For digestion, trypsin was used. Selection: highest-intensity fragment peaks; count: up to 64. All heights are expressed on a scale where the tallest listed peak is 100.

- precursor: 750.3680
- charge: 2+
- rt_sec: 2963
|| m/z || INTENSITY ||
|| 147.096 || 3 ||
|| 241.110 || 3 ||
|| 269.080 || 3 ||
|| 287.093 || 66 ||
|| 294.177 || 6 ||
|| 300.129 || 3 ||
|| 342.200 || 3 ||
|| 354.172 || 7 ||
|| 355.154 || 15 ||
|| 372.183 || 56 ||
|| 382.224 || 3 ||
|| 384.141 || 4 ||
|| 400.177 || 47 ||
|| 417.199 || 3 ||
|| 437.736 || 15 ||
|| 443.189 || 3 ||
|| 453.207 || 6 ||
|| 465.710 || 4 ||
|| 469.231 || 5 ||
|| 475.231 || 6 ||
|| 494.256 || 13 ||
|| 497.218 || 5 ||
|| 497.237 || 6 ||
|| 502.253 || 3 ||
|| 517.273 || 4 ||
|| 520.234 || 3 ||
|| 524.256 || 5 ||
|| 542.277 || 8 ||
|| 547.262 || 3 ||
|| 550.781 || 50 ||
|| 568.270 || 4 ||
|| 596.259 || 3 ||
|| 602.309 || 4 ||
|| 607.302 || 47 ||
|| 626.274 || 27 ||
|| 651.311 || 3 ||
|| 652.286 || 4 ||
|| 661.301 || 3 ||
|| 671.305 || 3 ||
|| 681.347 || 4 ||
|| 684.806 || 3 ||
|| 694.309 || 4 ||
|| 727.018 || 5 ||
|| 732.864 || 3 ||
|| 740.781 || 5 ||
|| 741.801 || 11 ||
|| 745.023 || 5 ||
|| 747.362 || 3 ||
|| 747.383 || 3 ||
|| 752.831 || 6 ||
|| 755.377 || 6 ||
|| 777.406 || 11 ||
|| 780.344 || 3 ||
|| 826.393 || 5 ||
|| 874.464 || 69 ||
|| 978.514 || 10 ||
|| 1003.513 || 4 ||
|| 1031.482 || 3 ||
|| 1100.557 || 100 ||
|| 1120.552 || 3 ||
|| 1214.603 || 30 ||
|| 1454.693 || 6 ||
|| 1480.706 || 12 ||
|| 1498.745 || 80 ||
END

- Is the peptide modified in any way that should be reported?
  None.

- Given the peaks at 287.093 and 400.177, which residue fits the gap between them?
  Delta = 113.084; match: leucine or isoleucine (L/I) (residue mass 113.084).

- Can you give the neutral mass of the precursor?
  From (m/z − 1.00728) × 2 we get 1498.721 Da.

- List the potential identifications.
  GDNIPEPGIPESFK (secure)

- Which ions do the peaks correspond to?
  y10 = 1100.557 | y8 = 874.464 | b3 = 287.093 | a4 = 372.183 | y10++ = 550.781 | y5 = 607.302 | b4 = 400.177 | b6 = 626.274 | y8++ = 437.736 | PEPGI internal = 494.256 | y7 = 777.406 | y10-NH3++ = 542.277 | y2 = 294.177 | b5 = 497.237 | y9 = 1003.513 | b8 = 780.344 | y9++ = 502.253

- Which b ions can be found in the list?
  b3, b4, b5, b6 and b8.

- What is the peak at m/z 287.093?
  m/z 287.093 is labelled b3, which refers to the first 3 residues (GDN), charge 1+.

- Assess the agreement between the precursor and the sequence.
  -5.9 ppm, based on a calculated m/z of 750.3725.